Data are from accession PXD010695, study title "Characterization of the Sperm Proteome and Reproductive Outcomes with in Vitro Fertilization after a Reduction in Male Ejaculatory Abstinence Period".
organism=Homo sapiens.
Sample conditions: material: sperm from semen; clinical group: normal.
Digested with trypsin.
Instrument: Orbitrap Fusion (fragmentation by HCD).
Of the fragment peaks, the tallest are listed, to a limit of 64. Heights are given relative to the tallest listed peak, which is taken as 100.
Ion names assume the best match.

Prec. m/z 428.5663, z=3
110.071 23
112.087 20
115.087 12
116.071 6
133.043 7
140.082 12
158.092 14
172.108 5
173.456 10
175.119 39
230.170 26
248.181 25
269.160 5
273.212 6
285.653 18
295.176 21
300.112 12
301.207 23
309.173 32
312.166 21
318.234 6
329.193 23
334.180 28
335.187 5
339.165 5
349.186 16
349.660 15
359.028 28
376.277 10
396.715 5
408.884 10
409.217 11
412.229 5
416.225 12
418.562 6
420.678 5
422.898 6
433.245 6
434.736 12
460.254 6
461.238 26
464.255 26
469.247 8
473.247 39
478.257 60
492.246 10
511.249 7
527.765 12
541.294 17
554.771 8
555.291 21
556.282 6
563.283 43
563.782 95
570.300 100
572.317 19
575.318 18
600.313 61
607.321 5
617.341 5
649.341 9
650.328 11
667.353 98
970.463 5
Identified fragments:
175.119 → y1 +R
329.193 → y3 +PG
416.225 → y4 +S
473.247 → y5 +G
570.300 → y6 +P
285.653 → y6²⁺
667.353 → y7 +P
334.180 → y7²⁺
412.229 → y8²⁺ +R
492.246 → y9²⁺ +C(+57.02)
301.207 → b1 +(+229.16)-A
461.238 → b2 +C(+57.02)
617.341 → b3 +R
309.173 → b3²⁺
434.736 → b6²⁺ +PPG
478.257 → b7²⁺ +S
555.291 → b9²⁺ +PG
158.092 → y1-NH3
312.166 → y3-NH3
649.341 → y7-H2O
650.328 → y7-NH3
600.313 → b3-NH3
349.186 → b4-NH3²⁺
469.247 → b7-H2O²⁺
273.212 → a1
433.245 → a2
339.165 → internal-PPGS
112.087 → imm R-NH3
133.043 → imm C(cam)
230.170 → tag ion
Candidate: (+229.16)-AC(+57.02)RPPGSPGR [99%]
Calculated monoisotopic mass: 1282.6767 Da | Precursor error: +0.3 ppm | Share of listed intensity explained: 60% | Cleavages seen: 8 of 9 | From protein: Protein phosphatase 1 regulatory subunit 3D (PPP1R3D, O95685) | Residues: 40-49 | Residues whose order the peaks leave open: P8-G9